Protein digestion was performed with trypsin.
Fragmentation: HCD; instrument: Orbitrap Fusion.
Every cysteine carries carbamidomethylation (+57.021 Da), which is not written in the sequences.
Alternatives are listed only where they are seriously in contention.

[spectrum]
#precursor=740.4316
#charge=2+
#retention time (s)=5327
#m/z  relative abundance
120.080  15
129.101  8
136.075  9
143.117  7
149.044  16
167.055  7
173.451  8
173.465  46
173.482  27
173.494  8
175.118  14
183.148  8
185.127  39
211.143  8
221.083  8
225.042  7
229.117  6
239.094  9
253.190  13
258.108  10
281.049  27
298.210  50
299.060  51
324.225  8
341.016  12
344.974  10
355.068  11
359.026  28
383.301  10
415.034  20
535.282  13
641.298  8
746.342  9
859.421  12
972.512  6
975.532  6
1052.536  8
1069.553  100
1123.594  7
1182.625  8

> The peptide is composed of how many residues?
Its length is 13 residues.

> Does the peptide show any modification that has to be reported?
No.

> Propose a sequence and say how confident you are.
- IALLPLLQAEQDR | 99%

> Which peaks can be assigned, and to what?
175.118 → y1+
185.127 → b2+
298.210 → b3+
324.225 → int LLP
535.282 → y9++
746.342 → y6+
859.421 → y7+
972.512 → y8+
1052.536 → y9-NH3+
1069.553 → y9+

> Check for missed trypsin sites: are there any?
No site was missed.